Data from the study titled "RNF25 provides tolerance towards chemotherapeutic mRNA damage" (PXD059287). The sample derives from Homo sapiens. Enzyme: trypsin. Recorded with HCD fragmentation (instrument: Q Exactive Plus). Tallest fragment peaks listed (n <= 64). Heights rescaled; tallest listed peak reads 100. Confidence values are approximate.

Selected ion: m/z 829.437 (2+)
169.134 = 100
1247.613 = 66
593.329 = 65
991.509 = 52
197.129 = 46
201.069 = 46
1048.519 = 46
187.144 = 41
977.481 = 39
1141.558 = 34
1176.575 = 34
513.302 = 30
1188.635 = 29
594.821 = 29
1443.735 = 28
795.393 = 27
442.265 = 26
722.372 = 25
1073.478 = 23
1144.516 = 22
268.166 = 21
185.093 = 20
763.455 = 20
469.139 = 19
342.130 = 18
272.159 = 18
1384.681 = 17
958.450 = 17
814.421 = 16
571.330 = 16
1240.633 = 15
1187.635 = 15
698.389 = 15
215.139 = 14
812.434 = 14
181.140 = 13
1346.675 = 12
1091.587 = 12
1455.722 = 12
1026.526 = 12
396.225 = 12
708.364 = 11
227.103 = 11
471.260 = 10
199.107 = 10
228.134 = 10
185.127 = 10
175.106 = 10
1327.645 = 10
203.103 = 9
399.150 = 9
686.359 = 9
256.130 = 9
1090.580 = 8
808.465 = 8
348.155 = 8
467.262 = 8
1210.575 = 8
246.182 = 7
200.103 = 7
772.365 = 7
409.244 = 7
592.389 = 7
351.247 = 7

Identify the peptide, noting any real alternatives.
TLPVAQAYQDNLYR(+6.02)
Certainty: 99%

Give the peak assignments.
- 181.14: y1
- 187.14: a2
- 197.13: b2-H2O
- 215.14: b2
- 268.17: int PVA
- 396.23: int PVAQ
- 467.26: int PVAQA
- 571.33: y4
- 593.33: b6-NH3
- 686.36: y5
- 722.37: y12++
- 814.42: y6
- 977.48: y7
- 1048.52: y8
- 1176.58: y9
- 1247.61: y10
- 1346.68: y11
- 1443.74: y12

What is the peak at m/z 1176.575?
m/z 1176.575 corresponds to y9, i.e. the last 9 residues (QAYQDNLYR), charge 1+.